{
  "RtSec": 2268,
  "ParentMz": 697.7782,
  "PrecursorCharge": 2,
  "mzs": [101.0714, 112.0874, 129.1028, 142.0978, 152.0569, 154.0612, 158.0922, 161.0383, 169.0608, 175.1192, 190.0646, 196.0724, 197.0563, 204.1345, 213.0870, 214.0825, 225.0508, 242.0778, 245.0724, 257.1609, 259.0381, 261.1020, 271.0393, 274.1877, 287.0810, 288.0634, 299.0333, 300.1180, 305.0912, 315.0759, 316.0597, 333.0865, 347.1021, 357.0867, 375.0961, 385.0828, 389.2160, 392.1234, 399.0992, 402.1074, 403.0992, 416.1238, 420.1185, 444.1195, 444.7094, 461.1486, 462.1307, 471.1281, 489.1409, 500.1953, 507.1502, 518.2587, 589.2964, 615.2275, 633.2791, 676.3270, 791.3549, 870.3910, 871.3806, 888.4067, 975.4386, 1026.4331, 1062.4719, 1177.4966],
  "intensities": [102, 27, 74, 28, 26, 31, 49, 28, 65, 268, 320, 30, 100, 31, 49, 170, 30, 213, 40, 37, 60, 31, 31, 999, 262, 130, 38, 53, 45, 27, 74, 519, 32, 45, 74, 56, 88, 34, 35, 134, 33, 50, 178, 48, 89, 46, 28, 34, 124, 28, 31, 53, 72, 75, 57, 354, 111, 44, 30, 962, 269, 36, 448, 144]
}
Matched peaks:
112.09  imm. R-NH3
158.09  y1-NH3
175.12  y1
190.06  a1
213.09  internal-PD
257.16  y2-NH3
274.19  y2
300.12  internal-SPD
305.09  a2
315.08  b2-H2O
333.09  b2
389.22  y3
392.12  a3
402.11  b3-H2O
420.12  b3
444.71  y8²⁺
489.14  b4-H2O
507.15  b4
518.26  y4
589.30  y5
615.23  internal-PDSAED
676.33  y6
791.35  y7
870.39  y8-H2O
871.38  y8-NH3
888.41  y8
975.44  y9
1062.47  y10
1177.50  y11
Top candidate: (cam)-C(cam)DSSPDSAEDVR
Probability correct: 75%
Observed mass: 1393.542 Da

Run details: Species listed for the study: Escherichia coli and Homo sapiens. Sample details: strain: HEK-293; material: cells; method: Q Exactive, data-dependent HCD, unlabeled. Enzymatic digestion was performed using trypsin. Peptide fragmentation: HCD.